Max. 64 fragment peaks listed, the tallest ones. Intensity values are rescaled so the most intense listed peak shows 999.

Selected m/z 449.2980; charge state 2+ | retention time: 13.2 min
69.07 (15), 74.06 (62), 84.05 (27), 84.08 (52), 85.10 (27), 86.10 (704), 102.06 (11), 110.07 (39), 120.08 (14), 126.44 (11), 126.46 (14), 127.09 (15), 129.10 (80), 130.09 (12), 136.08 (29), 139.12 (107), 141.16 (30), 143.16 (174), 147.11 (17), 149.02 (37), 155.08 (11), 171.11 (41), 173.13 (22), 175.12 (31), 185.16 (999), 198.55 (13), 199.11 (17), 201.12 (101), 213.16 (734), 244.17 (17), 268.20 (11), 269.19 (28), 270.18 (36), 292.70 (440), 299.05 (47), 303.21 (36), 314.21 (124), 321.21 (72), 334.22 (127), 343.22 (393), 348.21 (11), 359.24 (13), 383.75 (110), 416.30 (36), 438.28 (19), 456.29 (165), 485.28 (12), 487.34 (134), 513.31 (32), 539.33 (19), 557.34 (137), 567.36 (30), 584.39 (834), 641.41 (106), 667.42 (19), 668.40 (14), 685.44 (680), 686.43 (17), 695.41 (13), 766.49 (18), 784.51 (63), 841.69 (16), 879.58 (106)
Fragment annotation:
- 147.11: y1 +K
- 303.21: y2 +R
- 416.30: y3 +L
- 487.34: y4 +A
- 244.17: y4++
- 584.39: y5 +P
- 292.70: y5++
- 685.44: y6 +T
- 343.22: y6++
- 784.51: y7 +V
- 213.16: b2 +IV
- 314.21: b3 +T
- 129.10: y1-H2O
- 130.09: y1-NH3
- 567.36: y5-NH3
- 667.42: y6-H2O
- 668.40: y6-NH3
- 334.22: y6-H2O++
- 766.49: y7-H2O
- 383.75: y7-H2O++
- 185.16: a2
- 171.11: internal-TP-CO
- 173.13: internal-VT-CO
- 199.11: internal-TP
- 201.12: internal-VT
- 438.28: internal-PALR
- 74.06: immonium T
- 84.08: immonium K-NH3
- 86.10: immonium L/I
Leading candidate: IVTPALRK (99%)
Modified residues: none; Mass error: +0.8 ppm; Bond coverage: 7 of 7; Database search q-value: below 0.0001; Measured neutral mass: 896.581 Da; Residues the ladder does not order: none

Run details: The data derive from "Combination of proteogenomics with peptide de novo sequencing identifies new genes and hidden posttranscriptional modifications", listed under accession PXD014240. Organism(s): Sordaria macrospora. The peptides result from digestion with trypsin.